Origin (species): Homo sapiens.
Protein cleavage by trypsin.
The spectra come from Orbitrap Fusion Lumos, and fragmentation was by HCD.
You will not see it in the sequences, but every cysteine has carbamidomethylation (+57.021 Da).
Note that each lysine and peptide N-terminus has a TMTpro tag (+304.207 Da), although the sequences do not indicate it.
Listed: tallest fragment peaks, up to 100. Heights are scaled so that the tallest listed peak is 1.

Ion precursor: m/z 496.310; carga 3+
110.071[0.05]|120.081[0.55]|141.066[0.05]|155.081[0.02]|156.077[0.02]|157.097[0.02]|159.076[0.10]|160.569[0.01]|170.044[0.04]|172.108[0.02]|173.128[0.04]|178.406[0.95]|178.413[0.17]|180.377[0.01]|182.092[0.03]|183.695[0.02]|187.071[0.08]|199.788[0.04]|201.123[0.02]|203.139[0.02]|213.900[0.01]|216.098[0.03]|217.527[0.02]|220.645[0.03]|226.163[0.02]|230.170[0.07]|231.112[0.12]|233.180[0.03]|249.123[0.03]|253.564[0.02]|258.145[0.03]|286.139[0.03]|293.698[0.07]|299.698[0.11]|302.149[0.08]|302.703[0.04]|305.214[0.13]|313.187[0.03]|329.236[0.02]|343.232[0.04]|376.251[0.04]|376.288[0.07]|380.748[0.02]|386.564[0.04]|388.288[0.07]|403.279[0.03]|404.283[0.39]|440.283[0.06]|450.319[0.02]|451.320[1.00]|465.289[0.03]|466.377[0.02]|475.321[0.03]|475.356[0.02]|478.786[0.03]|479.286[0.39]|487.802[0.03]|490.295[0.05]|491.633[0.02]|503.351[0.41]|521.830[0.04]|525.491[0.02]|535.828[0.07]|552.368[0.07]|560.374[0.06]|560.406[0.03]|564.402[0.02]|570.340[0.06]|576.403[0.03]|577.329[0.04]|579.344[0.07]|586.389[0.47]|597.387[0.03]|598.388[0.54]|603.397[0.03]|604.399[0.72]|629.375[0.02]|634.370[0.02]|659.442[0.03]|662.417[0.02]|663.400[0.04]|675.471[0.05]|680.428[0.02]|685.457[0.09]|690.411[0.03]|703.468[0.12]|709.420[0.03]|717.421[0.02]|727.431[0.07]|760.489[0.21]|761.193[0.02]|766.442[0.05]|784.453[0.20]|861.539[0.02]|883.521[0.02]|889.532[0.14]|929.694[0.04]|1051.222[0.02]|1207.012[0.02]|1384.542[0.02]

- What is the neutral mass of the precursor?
  By the relation M = (m/z − 1.00728) × 3, M is 1485.908 Da.

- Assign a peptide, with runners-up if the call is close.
  1. VVTVGQ[Deamidated]FK: very high

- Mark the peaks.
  {"y_1": 451.32, "y_1++": 226.16, "y_2": 598.39, "y_2++": 299.70, "y_3": 727.43, "y_4": 784.45, "y_5": 883.52, "b_1": 404.28, "b_2": 503.35, "b_3": 604.40, "b_4": 703.47, "b_5": 760.49, "b_6": 889.53, "y_3-H2O": 709.42, "y_4-H2O": 766.44, "b_3-H2O": 586.39, "b_4-H2O": 685.46, "a_1": 376.29, "a_2": 475.36, "a_3": 576.40, "a_4": 675.47, "a_6": 861.54, "int. VG": 157.10, "int. GQ[Deamidated]-CO": 159.08, "int. VT-CO": 173.13, "int. GQ[Deamidated]": 187.07, "int. VT": 201.12, "int. TVG": 258.15, "int. VGQ[Deamidated]": 286.14, "imm F": 120.08, "cleaved tag": 305.21}

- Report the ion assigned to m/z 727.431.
  m/z 727.431 corresponds to y_3, i.e. the last 3 residues (QFK), charge 1+.

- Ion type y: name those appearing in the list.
  y1, y2, y3, y4 and y5.

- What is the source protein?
  Vacuolar protein sorting-associated protein 29 (VPS29, Q9UBQ0), residues 74 to 81.